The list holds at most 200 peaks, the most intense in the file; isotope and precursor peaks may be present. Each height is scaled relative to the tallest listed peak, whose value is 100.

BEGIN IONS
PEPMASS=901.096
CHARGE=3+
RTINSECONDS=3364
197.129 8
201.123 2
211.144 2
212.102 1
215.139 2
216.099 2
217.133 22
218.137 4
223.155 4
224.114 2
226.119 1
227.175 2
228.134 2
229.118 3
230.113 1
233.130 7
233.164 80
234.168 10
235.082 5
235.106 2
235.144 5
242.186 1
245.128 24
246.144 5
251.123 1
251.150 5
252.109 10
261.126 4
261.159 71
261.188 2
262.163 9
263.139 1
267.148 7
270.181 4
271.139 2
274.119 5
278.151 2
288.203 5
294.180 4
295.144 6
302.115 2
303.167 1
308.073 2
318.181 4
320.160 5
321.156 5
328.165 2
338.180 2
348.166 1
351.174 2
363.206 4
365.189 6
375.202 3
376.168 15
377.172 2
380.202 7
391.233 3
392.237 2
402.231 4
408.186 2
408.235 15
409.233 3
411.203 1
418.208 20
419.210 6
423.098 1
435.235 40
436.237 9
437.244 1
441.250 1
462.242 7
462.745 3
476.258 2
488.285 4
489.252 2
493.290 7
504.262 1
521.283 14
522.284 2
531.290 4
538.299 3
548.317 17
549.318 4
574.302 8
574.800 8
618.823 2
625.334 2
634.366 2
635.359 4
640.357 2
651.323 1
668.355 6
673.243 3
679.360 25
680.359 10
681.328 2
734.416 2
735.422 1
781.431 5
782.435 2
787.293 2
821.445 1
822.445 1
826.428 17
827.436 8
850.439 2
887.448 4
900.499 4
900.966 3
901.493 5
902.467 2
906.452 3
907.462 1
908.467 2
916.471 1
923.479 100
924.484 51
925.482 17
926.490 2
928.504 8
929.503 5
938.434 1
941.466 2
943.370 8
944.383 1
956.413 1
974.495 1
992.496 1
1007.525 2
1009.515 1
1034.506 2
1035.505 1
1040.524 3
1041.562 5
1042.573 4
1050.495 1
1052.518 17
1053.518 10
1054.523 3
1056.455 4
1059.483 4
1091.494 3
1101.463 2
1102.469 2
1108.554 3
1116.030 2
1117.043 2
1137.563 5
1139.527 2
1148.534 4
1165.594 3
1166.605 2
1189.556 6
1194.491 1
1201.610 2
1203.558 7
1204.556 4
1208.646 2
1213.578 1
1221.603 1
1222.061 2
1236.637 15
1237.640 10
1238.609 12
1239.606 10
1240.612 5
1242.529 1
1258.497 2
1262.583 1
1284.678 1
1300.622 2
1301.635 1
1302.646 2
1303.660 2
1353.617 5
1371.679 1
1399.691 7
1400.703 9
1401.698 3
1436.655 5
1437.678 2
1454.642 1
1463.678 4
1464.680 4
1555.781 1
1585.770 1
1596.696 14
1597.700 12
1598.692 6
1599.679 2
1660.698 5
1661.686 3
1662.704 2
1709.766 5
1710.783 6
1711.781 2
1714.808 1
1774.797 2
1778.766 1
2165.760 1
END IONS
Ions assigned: 338.180 y2, 435.235 y3, 548.317 y4, 679.360 y5, 826.428 y6, 923.479 y7, 462.242 y7^2, 1052.518 y8, 1238.609 y9, 1353.617 y10, 1660.698 y12, 261.159 b2, 928.504 b8, 1201.610 b10, 1463.678 b12, 938.434 b15^2, 321.156 y2-17, 418.208 y3-17, 531.290 y4-17, 906.452 y7-17, 1034.506 y8-18, 1436.655 y11-64, 1596.696 y12-64, 1585.770 b13-64, 1714.808 b14-64, 233.164 a2, 211.144 internal LP, 217.133 internal PF-28, 223.155 internal HI-28, 224.114 internal NH-28, 233.130 internal PY-28, 245.128 internal PF, 251.150 internal HI, 252.109 internal NH, 261.126 internal PY, 267.148 internal FF-28, 270.181 internal LGV, 271.139 internal GVN, 274.119 internal DW-28, 295.144 internal FF, 302.115 internal DW, 308.073 internal C[Carbamidomethyl]M[Oxidation], 318.181 internal FLG, 351.174 internal VNH, 376.168 internal PFM, 423.098 internal C[Carbamidomethyl]M[Oxidation]D, 489.252 internal PFML, 218.137 internal PF-28 isotope, 234.168 a2 isotope, 262.163 b2 isotope, 377.172 internal PFM isotope, 419.210 y3-17 isotope, 436.237 y3 isotope, 437.244 y3 2nd isotope, 462.745 y7^2 isotope, 549.318 y4 isotope, 680.359 y5 isotope, 827.436 y6 isotope, 907.462 y7-17 isotope, 924.484 y7 isotope, 925.482 y7 2nd isotope, 926.490 y7 3rd isotope, 929.503 b8 isotope, 1035.505 y8-18 isotope, 1053.518 y8 isotope, 1054.523 y8 2nd isotope, 1239.606 y9 isotope, 1240.612 y9 2nd isotope, 1464.680 b12 isotope, 1597.700 y12-64 isotope, 1598.692 y12-64 2nd isotope
Sequence: LFFLGVNHIC[Carbamidomethyl]M[Oxidation]DWEPFMLPYR, probability 99%
Mods: carbamidomethylation on C10 and oxidation on M11 | Theoretical neutral mass: 2700.2691 Da | Bond coverage: 13 of 20 | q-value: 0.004 | Specificity: one end was not made by the enzyme

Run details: Urea lysis with sonication, reduction/alkylation, two-step trypsin digestion, high-pH reverse-phase fractionation pooled into four fractions; nanoLC (EASY-nLC 1000) C18 gradient, NSI, Q Exactive Plus data-dependent MS/MS (top 20). Sample details: organism: bioreactor microbial community (Methylocystis, Pseudoxanthomonas, Meiothermus); treatment: methane with selenate as electron acceptor. Protein digestion was performed with trypsin. Which instrument and fragmentation? Q Exactive Plus and HCD.